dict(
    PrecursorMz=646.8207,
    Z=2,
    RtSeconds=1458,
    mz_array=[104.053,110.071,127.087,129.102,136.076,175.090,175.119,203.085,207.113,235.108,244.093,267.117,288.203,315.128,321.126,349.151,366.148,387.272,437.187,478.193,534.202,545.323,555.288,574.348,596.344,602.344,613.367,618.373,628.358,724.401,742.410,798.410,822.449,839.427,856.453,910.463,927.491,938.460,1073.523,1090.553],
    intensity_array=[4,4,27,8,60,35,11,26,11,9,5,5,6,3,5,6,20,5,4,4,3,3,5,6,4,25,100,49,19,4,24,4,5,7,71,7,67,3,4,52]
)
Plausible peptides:
#1 AMYANEPEVLR | 99%
Modifications: none
Formula: C56H89N15O18S
Monoisotopic mass: 1291.6231 Da
Intensity explained: 77%
Backbone bonds with an ion: 8 of 10
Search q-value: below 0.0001
From protein: PDZ domain-containing protein (Amuc_2107, B2UPN8)
Protein's organism: Akkermansia muciniphila
Observed mass: 1291.627 Da
Residues the ladder does not order: A1-M2, P7-E8
Matched peaks: 104.053 (immonium M), 136.076 (immonium Y), 175.090 (a2), 175.119 (y1), 203.085 (b2), 207.113 (YA-CO internal), 235.108 (YA internal), 244.093 (NE internal), 288.203 (y2), 315.128 (ANE internal), 349.151 (YAN internal), 366.148 (b3), 387.272 (y3), 437.187 (b4), 478.193 (YANE internal), 534.202 (b5-NH3), 596.344 (y5-NH3), 613.367 (y5), 724.401 (y6-H2O), 742.410 (y6), 839.427 (y7-NH3), 856.453 (y7), 910.463 (y8-NH3), 927.491 (y8), 1073.523 (y9-NH3), 1090.553 (y9)

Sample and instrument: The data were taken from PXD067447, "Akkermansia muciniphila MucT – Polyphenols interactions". This sample is of Akkermansia muciniphila ATCC BAA-835 origin. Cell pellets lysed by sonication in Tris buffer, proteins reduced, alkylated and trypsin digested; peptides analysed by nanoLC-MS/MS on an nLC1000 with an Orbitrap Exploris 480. Recorded for this sample: strain: MucT (ATCC BAA-835); material: cells; medium: basal medium; treatment: vehicle control; time: 21 h. Protein digestion was performed with trypsin. Spectra were acquired by HCD fragmentation; the instrument was Orbitrap Exploris 480.